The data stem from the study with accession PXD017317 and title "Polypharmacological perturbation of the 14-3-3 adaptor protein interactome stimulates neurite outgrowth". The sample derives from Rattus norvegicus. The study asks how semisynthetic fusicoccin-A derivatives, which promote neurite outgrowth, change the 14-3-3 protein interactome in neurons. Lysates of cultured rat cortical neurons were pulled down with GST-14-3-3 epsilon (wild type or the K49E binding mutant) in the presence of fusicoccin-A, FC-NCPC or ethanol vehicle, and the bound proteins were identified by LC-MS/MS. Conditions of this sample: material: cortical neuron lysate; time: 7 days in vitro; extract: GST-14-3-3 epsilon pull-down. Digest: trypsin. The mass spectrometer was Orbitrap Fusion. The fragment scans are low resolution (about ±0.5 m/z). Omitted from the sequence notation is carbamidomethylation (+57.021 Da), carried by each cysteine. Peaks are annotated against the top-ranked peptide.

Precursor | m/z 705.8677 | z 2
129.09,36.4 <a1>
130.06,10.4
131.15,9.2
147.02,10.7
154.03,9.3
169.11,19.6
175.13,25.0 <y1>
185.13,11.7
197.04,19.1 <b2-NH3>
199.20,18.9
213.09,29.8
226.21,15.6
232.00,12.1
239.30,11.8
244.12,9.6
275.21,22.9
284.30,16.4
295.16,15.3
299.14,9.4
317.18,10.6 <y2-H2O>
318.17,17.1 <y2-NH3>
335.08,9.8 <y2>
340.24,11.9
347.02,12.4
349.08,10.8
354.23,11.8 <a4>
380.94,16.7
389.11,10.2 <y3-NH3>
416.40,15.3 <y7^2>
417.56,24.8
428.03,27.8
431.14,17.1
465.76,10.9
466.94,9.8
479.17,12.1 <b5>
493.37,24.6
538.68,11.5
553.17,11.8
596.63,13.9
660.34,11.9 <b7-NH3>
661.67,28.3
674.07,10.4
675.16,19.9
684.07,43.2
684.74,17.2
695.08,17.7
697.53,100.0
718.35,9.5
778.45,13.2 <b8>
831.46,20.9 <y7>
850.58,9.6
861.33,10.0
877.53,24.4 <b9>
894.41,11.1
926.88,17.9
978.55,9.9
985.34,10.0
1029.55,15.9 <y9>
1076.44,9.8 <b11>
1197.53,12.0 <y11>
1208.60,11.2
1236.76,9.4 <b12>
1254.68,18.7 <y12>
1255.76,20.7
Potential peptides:
* RGPAPTPTVQACR [firm, 99%]
Mods: only the fixed ones; Formula: C58H99N21O18S; Calculated monoisotopic mass: 1409.7198 Da; Mass error: +0.8 ppm; Matched intensity: 28%; Bond coverage: 9 of 12; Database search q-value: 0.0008; Species: Rattus norvegicus; Measured neutral mass: 1409.721 Da; Order taken from the database: P3-A4, P7-T8, Q10-A11